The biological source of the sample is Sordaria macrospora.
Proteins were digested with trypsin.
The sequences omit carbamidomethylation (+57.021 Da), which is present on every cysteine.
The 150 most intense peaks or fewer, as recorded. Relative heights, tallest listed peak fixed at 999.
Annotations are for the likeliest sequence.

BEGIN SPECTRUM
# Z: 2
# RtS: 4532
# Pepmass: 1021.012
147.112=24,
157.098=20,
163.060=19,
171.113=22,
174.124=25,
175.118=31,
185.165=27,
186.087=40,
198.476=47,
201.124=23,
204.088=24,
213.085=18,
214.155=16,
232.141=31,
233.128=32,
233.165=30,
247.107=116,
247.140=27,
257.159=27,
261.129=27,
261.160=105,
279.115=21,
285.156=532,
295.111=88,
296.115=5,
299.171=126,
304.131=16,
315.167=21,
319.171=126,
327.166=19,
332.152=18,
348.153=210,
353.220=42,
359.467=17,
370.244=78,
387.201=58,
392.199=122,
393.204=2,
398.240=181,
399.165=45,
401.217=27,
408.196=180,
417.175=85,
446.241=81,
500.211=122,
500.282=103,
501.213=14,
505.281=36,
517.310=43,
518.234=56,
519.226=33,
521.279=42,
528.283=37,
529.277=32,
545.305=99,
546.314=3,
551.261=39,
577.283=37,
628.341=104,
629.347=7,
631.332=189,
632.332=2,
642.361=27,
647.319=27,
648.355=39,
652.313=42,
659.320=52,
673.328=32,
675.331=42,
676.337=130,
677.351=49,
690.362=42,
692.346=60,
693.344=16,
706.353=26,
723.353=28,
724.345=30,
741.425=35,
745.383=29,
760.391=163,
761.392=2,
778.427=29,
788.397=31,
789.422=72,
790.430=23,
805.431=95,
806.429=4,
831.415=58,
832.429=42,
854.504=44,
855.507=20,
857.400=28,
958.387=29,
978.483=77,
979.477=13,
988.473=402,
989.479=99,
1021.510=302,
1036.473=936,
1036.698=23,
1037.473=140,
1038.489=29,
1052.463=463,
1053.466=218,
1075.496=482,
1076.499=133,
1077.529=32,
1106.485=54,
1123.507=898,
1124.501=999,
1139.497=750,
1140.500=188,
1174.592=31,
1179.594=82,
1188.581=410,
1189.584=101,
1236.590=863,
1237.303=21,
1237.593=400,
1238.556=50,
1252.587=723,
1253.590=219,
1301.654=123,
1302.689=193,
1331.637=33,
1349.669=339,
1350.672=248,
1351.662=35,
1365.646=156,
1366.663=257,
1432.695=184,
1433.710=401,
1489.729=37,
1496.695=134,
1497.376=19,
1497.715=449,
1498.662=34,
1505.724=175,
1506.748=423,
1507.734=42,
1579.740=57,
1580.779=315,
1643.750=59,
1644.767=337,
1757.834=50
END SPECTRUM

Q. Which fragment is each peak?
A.
157.098	b2
175.118	y1
232.141	y2
257.159	a3
285.156	b3
299.171	internal-GQL
319.171	y3
370.244	a4
398.240	b4
408.196	internal-LFM[Oxidation]
446.241	internal-GQLF
517.310	a5
521.279	internal-LFM[Oxidation]I
528.283	b5-NH3
545.305	b5
551.261	y5
628.341	b6-CH4SO
629.347	b6-CH4SO M+1
652.313	y6
675.331	y13 2+
692.346	b6
693.344	b6 M+1
723.353	y7
741.425	b7-CH4SO
788.397	b7-NH3
805.431	b7
806.429	b7 M+1
1036.473	y10
1037.473	y10 M+1
1106.485	y11-NH3
1123.507	y11
1124.501	y11 M+1
1236.590	y12
1237.593	y12 M+1
1301.654	b12-NH3
1331.637	y13-H2O
1349.669	y13
1350.672	y13 M+1
1496.695	y14
1643.750	y15

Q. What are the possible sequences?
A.
1. VGQLFM[Oxidation]IISPSEATTMSGR, probability 99%

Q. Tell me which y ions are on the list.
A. y1, y2, y3, y5, y6, y7, y10, y11, y12, y13, y14 and y15.

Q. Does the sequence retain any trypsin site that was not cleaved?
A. Missed sites: 0.

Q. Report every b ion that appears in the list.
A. b2, b3, b4, b5, b6 and b7.

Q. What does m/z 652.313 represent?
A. m/z 652.313 represents y6, namely the last 6 residues (TTMSGR), charge 1+.